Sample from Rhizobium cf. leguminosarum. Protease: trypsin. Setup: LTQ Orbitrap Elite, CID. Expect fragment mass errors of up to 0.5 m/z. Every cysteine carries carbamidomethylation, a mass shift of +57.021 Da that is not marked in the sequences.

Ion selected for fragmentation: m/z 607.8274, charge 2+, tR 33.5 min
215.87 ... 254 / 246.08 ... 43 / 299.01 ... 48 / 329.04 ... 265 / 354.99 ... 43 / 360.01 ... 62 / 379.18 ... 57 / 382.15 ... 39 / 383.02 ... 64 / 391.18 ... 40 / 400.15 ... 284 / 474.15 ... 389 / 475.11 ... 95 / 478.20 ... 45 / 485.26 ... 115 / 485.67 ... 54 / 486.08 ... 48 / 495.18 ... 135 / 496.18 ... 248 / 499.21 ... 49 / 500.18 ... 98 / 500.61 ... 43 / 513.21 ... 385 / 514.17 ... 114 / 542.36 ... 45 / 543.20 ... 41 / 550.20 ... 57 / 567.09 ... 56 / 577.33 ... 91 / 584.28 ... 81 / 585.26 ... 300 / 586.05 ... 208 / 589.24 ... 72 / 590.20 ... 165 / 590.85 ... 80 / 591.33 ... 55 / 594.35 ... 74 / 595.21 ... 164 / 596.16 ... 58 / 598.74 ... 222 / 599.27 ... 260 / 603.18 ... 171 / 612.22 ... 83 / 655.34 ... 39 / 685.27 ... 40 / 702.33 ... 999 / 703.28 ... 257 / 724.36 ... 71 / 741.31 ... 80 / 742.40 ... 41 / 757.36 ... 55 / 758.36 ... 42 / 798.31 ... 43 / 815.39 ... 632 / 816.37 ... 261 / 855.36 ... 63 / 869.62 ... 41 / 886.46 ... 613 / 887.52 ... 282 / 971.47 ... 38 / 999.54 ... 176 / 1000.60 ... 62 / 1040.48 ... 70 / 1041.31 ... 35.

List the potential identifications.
{"TNIALVENNAR": "very high"}

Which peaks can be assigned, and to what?
| m/z | ion |
|---|---|
| 246.08 | y2 |
| 360.01 | y3 |
| 474.15 | y4 |
| 603.18 | y5 |
| 702.33 | y6 |
| 815.39 | y7 |
| 886.46 | y8 |
| 999.54 | y9 |
| 500.18 | y9²⁺ |
| 329.04 | b3 |
| 400.15 | b4 |
| 513.21 | b5 |
| 612.22 | b6 |
| 741.31 | b7 |
| 855.36 | b8 |
| 1040.48 | b10 |
| 685.27 | y6-NH3 |
| 798.31 | y7-NH3 |
| 382.15 | b4-H2O |
| 383.02 | b4-NH3 |
| 495.18 | b5-H2O |
| 496.18 | b5-NH3 |
| 594.35 | b6-H2O |
| 595.21 | b6-NH3 |
| 724.36 | b7-NH3 |
| 485.26 | a5 |
| 584.28 | a6 |
| 598.74 | precursor-H2O²⁺ |
| 475.11 | y4 iso1 |
| 514.17 | b5 iso1 |
| 596.16 | b6-NH3 iso1 |
| 703.28 | y6 iso1 |
| 742.40 | b7 iso1 |
| 816.37 | y7 iso1 |
| 887.52 | y8 iso1 |
| 1000.60 | y9 iso1 |
| 1041.31 | b10 iso1 |

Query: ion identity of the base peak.
The signal at m/z 702.33 corresponds to y6, namely the last 6 residues (VENNAR), charge 1+.